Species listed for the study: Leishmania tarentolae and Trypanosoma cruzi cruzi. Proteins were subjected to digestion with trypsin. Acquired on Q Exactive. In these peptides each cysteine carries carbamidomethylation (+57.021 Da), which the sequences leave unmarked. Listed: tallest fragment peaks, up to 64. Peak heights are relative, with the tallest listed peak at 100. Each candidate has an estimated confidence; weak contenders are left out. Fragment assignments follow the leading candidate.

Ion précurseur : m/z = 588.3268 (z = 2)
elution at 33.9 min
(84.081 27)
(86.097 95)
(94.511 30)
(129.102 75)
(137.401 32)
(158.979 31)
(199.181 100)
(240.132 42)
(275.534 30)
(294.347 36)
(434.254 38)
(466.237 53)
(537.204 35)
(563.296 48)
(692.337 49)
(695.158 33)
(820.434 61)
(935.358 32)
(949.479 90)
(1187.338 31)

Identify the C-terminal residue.
The residue is arginine (R).

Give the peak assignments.
| m/z | ion |
|---|---|
| 434.25 | y3 +KMR |
| 563.30 | y4 +E |
| 692.34 | y5 +E |
| 820.43 | y6 +K |
| 949.48 | y7 +E |
| 466.24 | y7-H2O²⁺ |
| 199.18 | a2 |
| 84.08 | imm(K-NH3) |
| 86.10 | imm(L/I) |

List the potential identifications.
LLEKEEKMR [very strong, 99%]